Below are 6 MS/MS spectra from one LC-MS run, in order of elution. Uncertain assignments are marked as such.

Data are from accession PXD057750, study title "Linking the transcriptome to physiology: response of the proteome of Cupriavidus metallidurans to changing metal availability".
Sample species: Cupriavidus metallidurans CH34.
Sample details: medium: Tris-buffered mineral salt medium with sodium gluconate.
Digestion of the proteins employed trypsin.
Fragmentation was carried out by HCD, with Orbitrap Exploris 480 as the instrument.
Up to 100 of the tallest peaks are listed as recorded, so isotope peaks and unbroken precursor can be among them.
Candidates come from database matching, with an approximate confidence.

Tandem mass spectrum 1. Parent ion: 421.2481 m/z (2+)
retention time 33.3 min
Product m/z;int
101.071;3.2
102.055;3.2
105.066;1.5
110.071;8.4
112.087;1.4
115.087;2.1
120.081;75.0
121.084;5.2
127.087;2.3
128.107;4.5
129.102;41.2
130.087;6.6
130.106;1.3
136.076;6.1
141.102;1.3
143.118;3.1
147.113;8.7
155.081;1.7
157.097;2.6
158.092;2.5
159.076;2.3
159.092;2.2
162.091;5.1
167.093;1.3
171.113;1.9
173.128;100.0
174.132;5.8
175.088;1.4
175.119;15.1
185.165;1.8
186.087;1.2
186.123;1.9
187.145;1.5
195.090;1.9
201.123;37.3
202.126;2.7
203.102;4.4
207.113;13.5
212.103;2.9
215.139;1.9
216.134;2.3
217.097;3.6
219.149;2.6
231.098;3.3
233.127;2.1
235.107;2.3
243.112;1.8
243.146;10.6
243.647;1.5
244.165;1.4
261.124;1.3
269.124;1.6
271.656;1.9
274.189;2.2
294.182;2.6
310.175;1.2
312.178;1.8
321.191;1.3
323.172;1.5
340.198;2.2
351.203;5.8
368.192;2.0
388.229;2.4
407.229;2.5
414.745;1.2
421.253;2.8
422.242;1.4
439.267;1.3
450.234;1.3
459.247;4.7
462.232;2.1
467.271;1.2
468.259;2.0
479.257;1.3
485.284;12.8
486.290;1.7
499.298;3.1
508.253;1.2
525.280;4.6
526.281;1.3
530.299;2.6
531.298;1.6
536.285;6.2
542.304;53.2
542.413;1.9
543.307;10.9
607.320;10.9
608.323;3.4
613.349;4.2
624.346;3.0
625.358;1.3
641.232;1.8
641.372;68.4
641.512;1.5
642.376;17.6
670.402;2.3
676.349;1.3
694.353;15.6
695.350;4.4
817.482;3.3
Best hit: SIVGPNVR
Chance of being right: 99%
Peaks accounted for: 175.12 (y(1)); 274.19 (y(2)); 388.23 (y(3)); 485.28 (y(4)); 243.15 (y(4)++); 542.30 (y(5)); 271.66 (y(5)++); 641.37 (y(6)); 321.19 (y(6)++); 201.12 (b(2)); 158.09 (y(1)-NH3); 467.27 (y(4)-H2O); 468.26 (y(4)-NH3); 525.28 (y(5)-NH3); 624.35 (y(6)-NH3); 173.13 (a(2)); 127.09 (int GP-CO); 129.10 (int VG-CO); 155.08 (int GP); 157.10 (int VG); 212.10 (int PN); 269.12 (int GPN); 368.19 (int VGPN); 112.09 (imm. R-NH3); 130.11 (int VG-CO isotope); 174.13 (a(2) isotope); 202.13 (b(2) isotope); 243.65 (y(4)++ isotope); 486.29 (y(4) isotope); 526.28 (y(5)-NH3 isotope); 543.31 (y(5) isotope); 642.38 (y(6) isotope)

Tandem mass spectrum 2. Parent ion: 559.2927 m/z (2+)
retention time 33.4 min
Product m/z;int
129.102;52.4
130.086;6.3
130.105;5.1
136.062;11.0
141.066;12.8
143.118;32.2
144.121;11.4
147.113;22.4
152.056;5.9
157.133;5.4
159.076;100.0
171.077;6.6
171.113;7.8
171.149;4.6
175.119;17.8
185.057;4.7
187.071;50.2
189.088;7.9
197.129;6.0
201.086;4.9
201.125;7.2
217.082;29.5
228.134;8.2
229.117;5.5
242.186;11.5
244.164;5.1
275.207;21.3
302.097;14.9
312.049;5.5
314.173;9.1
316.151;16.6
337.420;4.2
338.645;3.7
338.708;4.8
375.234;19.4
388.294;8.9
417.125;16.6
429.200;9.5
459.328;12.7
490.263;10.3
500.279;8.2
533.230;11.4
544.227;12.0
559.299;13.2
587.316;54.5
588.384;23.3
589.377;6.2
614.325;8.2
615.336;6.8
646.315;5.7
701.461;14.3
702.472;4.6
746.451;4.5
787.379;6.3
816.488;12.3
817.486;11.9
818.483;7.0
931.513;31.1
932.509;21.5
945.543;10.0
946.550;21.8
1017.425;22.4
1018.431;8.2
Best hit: DAN(deam)DIEALKK
Chance of being right: 99%
Peaks accounted for: 147.11 (y(1)); 275.21 (y(2)); 388.29 (y(3)); 459.33 (y(4)); 701.46 (y(6)); 816.49 (y(7)); 931.51 (y(8)); 187.07 (b(2)); 302.10 (b(3)); 417.13 (b(4)); 129.10 (y(1)-H2O); 130.09 (y(1)-NH3); 159.08 (a(2)); 314.17 (int IEA); 429.20 (int DIEA); 130.11 (y(1)-H2O isotope); 817.49 (y(7) isotope); 818.48 (y(7) 2nd isotope); 932.51 (y(8) isotope)

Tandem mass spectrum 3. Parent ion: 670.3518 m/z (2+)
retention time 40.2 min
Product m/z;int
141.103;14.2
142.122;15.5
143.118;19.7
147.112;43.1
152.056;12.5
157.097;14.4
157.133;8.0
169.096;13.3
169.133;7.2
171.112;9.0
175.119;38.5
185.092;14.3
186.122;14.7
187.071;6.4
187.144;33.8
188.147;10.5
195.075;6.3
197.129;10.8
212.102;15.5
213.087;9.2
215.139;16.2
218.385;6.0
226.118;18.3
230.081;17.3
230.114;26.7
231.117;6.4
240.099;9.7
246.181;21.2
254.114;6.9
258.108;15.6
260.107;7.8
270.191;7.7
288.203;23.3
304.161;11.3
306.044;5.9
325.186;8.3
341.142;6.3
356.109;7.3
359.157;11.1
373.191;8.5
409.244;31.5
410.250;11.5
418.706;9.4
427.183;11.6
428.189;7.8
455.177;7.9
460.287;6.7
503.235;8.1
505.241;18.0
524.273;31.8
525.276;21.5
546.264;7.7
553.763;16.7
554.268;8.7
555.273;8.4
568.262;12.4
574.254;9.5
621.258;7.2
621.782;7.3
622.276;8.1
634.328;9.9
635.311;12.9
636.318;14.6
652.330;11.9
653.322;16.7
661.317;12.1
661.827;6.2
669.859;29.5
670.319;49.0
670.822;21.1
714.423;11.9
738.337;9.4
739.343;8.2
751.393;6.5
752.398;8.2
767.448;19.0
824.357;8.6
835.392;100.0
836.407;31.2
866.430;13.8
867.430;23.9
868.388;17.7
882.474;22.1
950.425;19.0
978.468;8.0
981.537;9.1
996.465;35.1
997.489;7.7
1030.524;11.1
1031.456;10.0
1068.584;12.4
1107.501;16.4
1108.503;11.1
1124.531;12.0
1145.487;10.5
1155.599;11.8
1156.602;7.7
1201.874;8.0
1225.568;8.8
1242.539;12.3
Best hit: SPSSVN(deam)GHITLAR
Chance of being right: 90%
Peaks accounted for: 175.12 (y(1)); 460.29 (y(4)); 767.45 (y(7)); 882.47 (y(8)); 981.54 (y(9)); 1068.58 (y(10)); 1155.60 (y(11)); 185.09 (b(2)); 359.16 (b(4)); 254.11 (b(3)-H2O); 341.14 (b(4)-H2O); 157.10 (a(2)); 661.83 (p-NH3++); 1156.60 (y(11) isotope)

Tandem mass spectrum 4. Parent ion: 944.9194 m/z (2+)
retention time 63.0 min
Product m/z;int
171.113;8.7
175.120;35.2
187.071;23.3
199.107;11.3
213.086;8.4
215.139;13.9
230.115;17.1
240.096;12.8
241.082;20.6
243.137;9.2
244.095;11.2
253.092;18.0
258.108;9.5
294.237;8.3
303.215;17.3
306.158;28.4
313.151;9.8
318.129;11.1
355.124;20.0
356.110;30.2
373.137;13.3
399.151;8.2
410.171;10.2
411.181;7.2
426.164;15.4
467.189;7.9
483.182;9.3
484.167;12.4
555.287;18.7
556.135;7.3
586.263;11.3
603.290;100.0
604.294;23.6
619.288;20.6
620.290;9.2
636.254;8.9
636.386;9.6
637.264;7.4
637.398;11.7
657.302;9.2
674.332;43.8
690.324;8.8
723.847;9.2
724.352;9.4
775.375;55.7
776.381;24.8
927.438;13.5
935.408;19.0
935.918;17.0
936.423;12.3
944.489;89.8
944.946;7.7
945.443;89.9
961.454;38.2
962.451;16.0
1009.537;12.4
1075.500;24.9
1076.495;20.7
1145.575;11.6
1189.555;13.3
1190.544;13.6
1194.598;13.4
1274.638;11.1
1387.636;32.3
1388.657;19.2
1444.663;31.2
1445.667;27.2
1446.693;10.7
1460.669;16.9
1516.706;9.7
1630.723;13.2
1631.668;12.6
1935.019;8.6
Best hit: QEDAGPTNNWTAPAEMR with an M+1 precursor
Chance of being right: 99%
Peaks accounted for: 175.12 (y(1)); 306.16 (y(2)); 603.29 (y(5)); 674.33 (y(6)); 775.38 (y(7)); 961.45 (y(8)); 1075.50 (y(9)); 1189.56 (y(10)); 1387.64 (y(12)); 1444.66 (y(13)); 1630.72 (y(15)); 258.11 (b(2)); 373.14 (b(3)); 586.26 (y(5)-NH3); 657.30 (y(6)-NH3); 240.10 (b(2)-H2O); 241.08 (b(2)-NH3); 355.12 (b(3)-H2O); 356.11 (b(3)-NH3); 426.16 (b(4)-H2O); 483.18 (b(5)-H2O); 484.17 (b(5)-NH3); 230.12 (a(2)); 935.41 (p-H2O++); 171.11 (int PT-CO); 187.07 (int DA); 199.11 (int PT); 244.10 (int DAG); 313.15 (int PTN); 604.29 (y(5) isotope); 776.38 (y(7) isotope); 935.92 (p-H2O++ isotope); 936.42 (p-H2O++ 2nd isotope); 962.45 (y(8) isotope); 1076.50 (y(9) isotope); 1445.67 (y(13) isotope)

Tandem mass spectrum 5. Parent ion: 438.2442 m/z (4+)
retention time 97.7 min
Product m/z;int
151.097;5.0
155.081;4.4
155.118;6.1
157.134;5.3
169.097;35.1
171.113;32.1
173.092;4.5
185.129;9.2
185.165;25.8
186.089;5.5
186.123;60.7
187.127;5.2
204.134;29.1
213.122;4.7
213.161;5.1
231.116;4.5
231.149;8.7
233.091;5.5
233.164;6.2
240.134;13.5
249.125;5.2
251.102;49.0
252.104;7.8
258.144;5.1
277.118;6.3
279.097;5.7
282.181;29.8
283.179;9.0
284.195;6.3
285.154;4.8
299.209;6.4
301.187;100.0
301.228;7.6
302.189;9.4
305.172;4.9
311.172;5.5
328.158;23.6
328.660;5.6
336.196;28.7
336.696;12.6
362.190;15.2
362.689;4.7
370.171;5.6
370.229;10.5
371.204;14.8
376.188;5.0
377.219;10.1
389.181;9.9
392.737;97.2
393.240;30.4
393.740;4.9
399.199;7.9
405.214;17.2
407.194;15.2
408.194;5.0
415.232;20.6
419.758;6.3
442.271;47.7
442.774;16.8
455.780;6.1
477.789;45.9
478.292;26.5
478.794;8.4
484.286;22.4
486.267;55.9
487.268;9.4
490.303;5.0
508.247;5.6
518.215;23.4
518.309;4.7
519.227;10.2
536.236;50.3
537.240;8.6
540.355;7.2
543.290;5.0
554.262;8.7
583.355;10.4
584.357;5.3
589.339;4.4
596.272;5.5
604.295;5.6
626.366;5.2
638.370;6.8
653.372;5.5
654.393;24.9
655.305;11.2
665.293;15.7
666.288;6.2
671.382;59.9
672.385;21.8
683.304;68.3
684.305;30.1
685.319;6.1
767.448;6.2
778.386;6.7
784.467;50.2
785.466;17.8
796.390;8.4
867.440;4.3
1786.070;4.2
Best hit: DYKEFLAVLK(cam)ANPGK
Chance of being right: 75%
Close rivals: other, 25%
Peaks accounted for: 204.13 (y(2)); 301.19 (y(3)); 151.10 (y(3)++); 415.23 (y(4)); 486.27 (y(5)); 671.38 (y(6)); 336.20 (y(6)++); 784.47 (y(7)); 392.74 (y(7)++); 442.27 (y(8)++); 477.79 (y(9)++); 336.70 (y(12)++++); 279.10 (b(2)); 407.19 (b(3)); 536.24 (b(4)); 683.30 (b(5)); 796.39 (b(6)); 186.12 (y(2)-H2O); 283.18 (y(3)-H2O); 767.45 (y(7)-NH3); 389.18 (b(3)-H2O); 665.29 (b(5)-H2O); 778.39 (b(6)-H2O); 251.10 (a(2)); 655.31 (a(5)); 155.08 (int PG); 157.13 (int LA-CO); 171.11 (int AV); 185.13 (int LA); 185.17 (int VL-CO); 213.16 (int VL); 240.13 (int KE-H2O); 249.13 (int EF-CO); 258.14 (int KE); 277.12 (int EF); 284.20 (int LAV); 299.21 (int LK(cam)); 371.20 (int K(cam)AN); 405.21 (int KEF); 484.29 (int LK(cam)AN); 187.13 (y(2)-H2O isotope); 252.10 (a(2) isotope); 302.19 (y(3) isotope); 393.24 (y(7)++ isotope); 393.74 (y(7)++ 2nd isotope); 408.19 (b(3) isotope); 442.77 (y(8)++ isotope); 478.29 (y(9)++ isotope); 478.79 (y(9)++ 2nd isotope); 487.27 (y(5) isotope); 537.24 (b(4) isotope); 672.39 (y(6) isotope); 684.31 (b(5) isotope); 785.47 (y(7) isotope)

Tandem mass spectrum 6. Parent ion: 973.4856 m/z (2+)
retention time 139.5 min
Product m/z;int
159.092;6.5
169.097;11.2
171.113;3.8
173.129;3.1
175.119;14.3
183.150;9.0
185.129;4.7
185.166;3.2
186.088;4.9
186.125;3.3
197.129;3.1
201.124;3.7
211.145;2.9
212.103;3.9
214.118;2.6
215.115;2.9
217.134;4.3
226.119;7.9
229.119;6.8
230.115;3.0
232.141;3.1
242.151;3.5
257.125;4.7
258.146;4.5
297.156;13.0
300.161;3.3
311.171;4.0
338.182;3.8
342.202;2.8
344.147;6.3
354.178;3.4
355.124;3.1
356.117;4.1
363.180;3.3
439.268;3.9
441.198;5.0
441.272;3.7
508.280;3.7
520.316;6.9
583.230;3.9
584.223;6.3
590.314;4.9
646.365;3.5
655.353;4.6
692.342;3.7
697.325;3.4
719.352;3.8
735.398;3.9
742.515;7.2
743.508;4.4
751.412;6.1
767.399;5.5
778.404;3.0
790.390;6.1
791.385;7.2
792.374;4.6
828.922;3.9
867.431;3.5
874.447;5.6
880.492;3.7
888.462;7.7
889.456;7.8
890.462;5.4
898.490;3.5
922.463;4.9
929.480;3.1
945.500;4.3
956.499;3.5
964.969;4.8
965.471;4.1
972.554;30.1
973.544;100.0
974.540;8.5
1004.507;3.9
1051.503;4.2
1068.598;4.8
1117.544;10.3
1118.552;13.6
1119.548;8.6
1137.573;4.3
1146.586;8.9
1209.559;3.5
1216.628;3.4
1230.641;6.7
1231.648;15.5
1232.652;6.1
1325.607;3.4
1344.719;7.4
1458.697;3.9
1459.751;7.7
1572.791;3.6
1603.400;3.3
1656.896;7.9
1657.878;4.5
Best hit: QEDLDLLNNVAENIMGR with an M+2 precursor
Chance of being right: 99%
Peaks accounted for: 175.12 (y(1)); 232.14 (y(2)); 363.18 (y(3)); 590.31 (y(5)); 719.35 (y(6)); 790.39 (y(7)); 889.46 (y(8)); 1117.54 (y(10)); 1230.64 (y(11)); 215.12 (y(2)-NH3); 355.12 (b(3)-H2O); 583.23 (b(5)-H2O); 584.22 (b(5)-NH3); 230.12 (a(2)); 890.46 (y(8) isotope); 1118.55 (y(10) isotope); 1119.55 (y(10) 2nd isotope); 1231.65 (y(11) isotope); 1232.65 (y(11) 2nd isotope)